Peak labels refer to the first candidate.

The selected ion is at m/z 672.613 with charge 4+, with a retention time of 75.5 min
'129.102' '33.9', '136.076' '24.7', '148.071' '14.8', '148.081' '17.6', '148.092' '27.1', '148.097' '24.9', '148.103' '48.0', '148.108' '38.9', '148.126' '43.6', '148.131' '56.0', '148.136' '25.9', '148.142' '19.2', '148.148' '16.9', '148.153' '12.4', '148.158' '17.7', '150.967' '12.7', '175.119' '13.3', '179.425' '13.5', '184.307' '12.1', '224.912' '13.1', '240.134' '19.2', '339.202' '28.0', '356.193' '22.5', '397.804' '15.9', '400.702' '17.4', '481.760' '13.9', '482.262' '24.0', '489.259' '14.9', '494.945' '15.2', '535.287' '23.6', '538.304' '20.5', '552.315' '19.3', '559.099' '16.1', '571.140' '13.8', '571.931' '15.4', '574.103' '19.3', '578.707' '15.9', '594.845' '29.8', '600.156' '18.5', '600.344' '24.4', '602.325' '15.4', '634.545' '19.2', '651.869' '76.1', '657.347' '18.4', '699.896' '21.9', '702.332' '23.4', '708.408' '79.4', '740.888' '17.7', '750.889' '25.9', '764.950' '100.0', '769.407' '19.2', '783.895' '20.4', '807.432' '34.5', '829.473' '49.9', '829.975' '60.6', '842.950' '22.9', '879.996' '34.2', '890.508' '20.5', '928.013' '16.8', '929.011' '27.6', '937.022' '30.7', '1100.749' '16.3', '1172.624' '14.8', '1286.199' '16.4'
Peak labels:
- 175.12: y1+
- 240.13: b2-H2O+
- 481.76: y7++
- 538.30: y8++
- 594.85: y9++
- 651.87: y10++
- 699.90: y11-NH3++
- 702.33: b6+
- 708.41: y11++
- 764.95: y12++
- 829.47: y13++
- 829.98: y13++ isotope
- 880.00: y14++
- 928.01: y15-H2O++
- 937.02: y15++
Peptide candidates:
#1 EKSVEELNTELLNLLREQFNLR (confident, 99%)
Chemical formula: C117H195N33O39
Calculated mass: 2686.4290 Da
Share of listed intensity explained: 36%
Cleavages seen: 11 of 21
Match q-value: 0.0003
Organism: Escherichia coli
Neutral mass: 2686.423 Da
Residues the ladder does not order: E1-E6, R16-L21

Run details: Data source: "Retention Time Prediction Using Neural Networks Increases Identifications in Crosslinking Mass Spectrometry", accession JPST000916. This sample is of Escherichia coli origin. Recorded for this sample: material: Fanconi anaemia monoubiquitin ligase complex; extract: SCX fractionation; fraction: SCX 25 to 28. Digestion: trypsin. The measurements were made on Q Exactive.